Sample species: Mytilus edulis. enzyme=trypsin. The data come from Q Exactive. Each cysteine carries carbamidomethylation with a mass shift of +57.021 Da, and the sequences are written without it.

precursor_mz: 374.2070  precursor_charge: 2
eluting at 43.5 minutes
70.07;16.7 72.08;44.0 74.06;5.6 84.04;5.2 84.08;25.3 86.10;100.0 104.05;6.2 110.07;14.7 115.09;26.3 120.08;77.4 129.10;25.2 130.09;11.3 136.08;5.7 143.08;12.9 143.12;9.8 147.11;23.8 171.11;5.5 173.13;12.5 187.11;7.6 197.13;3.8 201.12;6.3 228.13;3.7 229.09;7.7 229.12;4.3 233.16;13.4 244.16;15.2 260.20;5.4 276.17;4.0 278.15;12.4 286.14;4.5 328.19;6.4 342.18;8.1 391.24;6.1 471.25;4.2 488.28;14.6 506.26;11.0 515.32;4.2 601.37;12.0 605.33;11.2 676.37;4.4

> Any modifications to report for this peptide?
No, none to report.

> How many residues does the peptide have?
It has 7 residues.

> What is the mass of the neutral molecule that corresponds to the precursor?
Result 746.399 Da; calc: (m/z − 1.00728) × 2.

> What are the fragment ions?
[(147.11, "y1 +K"), (278.15, "y2 +M"), (391.24, "y3 +I"), (506.26, "y4 +D"), (605.33, "y5 +V"), (676.37, "y6 +A"), (143.08, "b2 +AA"), (129.10, "y1-H2O"), (130.09, "y1-NH3"), (115.09, "a2"), (143.12, "AV-CO internal"), (171.11, "AV internal"), (201.12, "DI-CO internal"), (229.12, "DI internal"), (328.19, "VDI internal"), (72.08, "immonium V"), (84.08, "immonium K-NH3"), (86.10, "immonium L/I"), (104.05, "immonium M")]

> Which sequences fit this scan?
* AAVDIMK [confident, 99%]